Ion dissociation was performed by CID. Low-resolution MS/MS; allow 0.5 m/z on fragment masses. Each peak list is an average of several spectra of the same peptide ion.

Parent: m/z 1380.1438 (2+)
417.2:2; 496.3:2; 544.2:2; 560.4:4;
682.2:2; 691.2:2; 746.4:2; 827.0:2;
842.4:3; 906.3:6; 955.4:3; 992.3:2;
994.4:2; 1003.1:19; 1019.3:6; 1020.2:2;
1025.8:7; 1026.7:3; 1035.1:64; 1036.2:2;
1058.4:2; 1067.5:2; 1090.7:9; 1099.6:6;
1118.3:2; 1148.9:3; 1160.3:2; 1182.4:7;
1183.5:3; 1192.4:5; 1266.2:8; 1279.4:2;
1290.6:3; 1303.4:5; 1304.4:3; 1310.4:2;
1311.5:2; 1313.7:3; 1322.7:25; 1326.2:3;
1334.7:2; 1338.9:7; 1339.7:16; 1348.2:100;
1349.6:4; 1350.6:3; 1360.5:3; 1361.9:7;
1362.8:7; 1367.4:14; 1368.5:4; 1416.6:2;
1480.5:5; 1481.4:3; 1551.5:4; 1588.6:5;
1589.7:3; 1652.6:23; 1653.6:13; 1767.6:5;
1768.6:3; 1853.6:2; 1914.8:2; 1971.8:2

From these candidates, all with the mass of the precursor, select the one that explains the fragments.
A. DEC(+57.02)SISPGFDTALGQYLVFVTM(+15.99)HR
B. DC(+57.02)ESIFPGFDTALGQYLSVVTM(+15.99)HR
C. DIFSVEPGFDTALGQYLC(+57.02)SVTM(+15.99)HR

Chosen: C (DIFSVEPGFDTALGQYLC(+57.02)SVTM(+15.99)HR). Per candidate, the matched b and y ions number 2 for A, 5 for B and 24 for C.

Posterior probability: 99%
Assignments: 544.2 (b5-H2O) | 691.2 (b6) | 906.3 (y7) | 992.3 (b9) | 1019.3 (y8) | 1020.2 (y8 isotope) | 1025.8 (y18-H2O 2+) | 1035.1 (y18 2+) | 1090.7 (y19-H2O 2+ or y19-NH3 2+) | 1148.9 (y20 2+) | 1182.4 (y9) | 1183.5 (y9 isotope) | 1192.4 (y21 2+) | 1279.4 (b12) | 1310.4 (y10) | 1311.5 (y10 isotope) | 1322.7 (y23 2+) | 1367.4 (y11) | 1368.5 (y11 isotope) | 1480.5 (y12) | 1481.4 (y12 isotope) | 1551.5 (y13) | 1652.6 (y14) | 1653.6 (y14 isotope) | 1767.6 (y15) | 1768.6 (y15 isotope) | 1914.8 (y16) | 1971.8 (y17)